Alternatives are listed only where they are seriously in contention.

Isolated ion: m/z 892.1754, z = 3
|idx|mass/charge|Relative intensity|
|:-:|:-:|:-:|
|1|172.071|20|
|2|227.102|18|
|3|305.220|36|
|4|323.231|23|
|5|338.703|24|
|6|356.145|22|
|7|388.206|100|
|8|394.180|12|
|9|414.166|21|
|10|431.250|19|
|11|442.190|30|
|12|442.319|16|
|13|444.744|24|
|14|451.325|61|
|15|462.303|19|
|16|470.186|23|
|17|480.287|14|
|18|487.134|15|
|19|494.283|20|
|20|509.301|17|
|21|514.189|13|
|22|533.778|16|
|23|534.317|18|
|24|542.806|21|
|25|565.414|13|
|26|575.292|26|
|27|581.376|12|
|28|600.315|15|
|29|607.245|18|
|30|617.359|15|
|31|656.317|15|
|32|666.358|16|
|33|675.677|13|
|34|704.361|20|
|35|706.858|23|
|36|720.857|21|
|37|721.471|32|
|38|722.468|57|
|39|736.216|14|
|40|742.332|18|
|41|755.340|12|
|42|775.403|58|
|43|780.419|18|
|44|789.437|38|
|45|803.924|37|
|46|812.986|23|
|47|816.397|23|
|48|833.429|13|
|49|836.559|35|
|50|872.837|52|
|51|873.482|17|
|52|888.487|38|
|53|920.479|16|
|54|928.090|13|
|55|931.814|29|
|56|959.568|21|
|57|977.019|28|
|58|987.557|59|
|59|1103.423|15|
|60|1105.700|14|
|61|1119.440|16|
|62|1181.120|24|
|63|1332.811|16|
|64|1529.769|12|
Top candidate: [TMTpro]-FDHALVPEENINGVISALK[TMTpro] (very high, 99%)
Mods: a TMTpro tag on the N-terminus and a TMTpro tag on K19
Elemental formula: C109[13C]14H198N26[15N]4O35
Monoisotopic mass: 2673.4987 Da
Intensity explained: 38%
Bond coverage: 10 of 18
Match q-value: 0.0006
Protein match: Cytosolic arginine sensor for mTORC1 subunit 2 (CASTOR2, A6NHX0)
Position in protein: 304-322
Species: Homo sapiens
Residues the ladder does not order: F1-H3, N10-I11, N12-V14, S16-L18
Identified fragments:
| m/z | ion |
|---|---|
| 356.145 | internal PEE |
| 388.206 | b4 2+ |
| 444.744 | b5 2+ |
| 451.325 | y1 |
| 470.186 | internal PEEN |
| 494.283 | b6 2+ |
| 542.806 | b7 2+ |
| 704.361 | b3 |
| 722.468 | y4 |
| 775.403 | b4 |
| 833.429 | b12-H2O 2+ |
| 888.487 | b5 |
| 920.479 | b14 2+ |
| 977.019 | b15 2+ |
| 987.557 | b6 |
| 1105.700 | y8 |
| 1332.811 | y10 |

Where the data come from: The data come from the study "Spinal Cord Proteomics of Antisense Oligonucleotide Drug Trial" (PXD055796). The sample was prepared from Homo sapiens. Experimental condition: run type: fraction series; material: spinal cord tissue; extract: high-pH reversed-phase peptide fraction; fraction: 05. The sample was digested using trypsin. The measurements used Orbitrap Astral as the mass spectrometer and HCD for fragmentation.